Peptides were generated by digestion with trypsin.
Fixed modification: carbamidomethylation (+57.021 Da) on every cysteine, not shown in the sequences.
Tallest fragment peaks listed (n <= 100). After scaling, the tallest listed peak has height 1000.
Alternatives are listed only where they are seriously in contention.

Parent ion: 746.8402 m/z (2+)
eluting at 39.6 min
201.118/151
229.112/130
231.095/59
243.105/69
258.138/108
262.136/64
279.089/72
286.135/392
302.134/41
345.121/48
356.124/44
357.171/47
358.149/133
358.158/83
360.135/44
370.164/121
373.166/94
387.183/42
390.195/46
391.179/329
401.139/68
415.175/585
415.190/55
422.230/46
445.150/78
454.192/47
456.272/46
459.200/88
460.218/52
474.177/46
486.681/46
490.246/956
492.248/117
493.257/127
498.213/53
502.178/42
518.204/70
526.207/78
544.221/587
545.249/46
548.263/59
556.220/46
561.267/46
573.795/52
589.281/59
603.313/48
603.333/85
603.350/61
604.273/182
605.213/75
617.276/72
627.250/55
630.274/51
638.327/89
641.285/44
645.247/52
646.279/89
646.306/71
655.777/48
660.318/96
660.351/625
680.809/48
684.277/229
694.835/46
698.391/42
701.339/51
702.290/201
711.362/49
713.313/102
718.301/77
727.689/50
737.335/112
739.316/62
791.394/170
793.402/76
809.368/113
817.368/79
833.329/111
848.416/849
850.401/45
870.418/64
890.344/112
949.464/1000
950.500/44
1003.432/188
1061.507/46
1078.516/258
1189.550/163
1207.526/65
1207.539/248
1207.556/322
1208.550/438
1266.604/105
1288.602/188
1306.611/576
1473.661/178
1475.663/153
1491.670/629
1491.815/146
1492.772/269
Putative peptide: DAVEETGMGIVEDK, probability 99%
Elemental formula: C61H101N15O26S
Calculated monoisotopic mass: 1491.6763 Da
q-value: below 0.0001
Order taken from the database: D1-A2, D13-K14
Fragment assignments: 262.136 = y2, 391.179 = y3, 490.246 = y4, 603.333 = y5, 660.351 = y6, 791.394 = y7, 848.416 = y8, 949.464 = y9, 1078.516 = y10, 1207.556 = y11, 604.273 = y11²⁺, 1306.611 = y12, 286.135 = b3, 415.175 = b4, 544.221 = b5, 702.290 = b7, 833.329 = b8, 890.344 = b9, 1003.432 = b10, 373.166 = y3-H2O, 1189.550 = y11-H2O, 1288.602 = y12-H2O, 680.809 = y13-NH3²⁺, 526.207 = b5-H2O, 627.250 = b6-H2O, 684.277 = b7-H2O, 258.138 = a3, 387.183 = a4, 231.095 = int(ET), 358.158 = int(VEE), 360.135 = int(EET), 1208.550 = y11 13C